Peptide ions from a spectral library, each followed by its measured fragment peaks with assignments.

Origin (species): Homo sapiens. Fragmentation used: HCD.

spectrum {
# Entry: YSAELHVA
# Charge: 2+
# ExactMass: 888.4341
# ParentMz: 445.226
mass  RA  label
72.081  66  Imm-V
86.097  20  Imm-L/I
91.055  19
110.071  119  Imm-H
119.049  32
136.075  999  Imm-Y
147.043  19
159.076  12  int SA
178.086  111
223.107  278  a2
233.091  43  b2-H2O
237.134  49  int HV
251.102  92  b2
251.148  39  int LH
288.118  11  int SAE
326.181  79  y3
350.216  11  int LHV
351.166  19  b6++
380.191  31  int ELH
423.233  29
439.265  33  y4
451.228  65  int AELH
510.266  30
522.300  21
538.260  55
550.297  53  y5-H2O
568.307  25  y5
637.328  54
639.344  61  y6
726.377  50  y7
}
Probability: 99%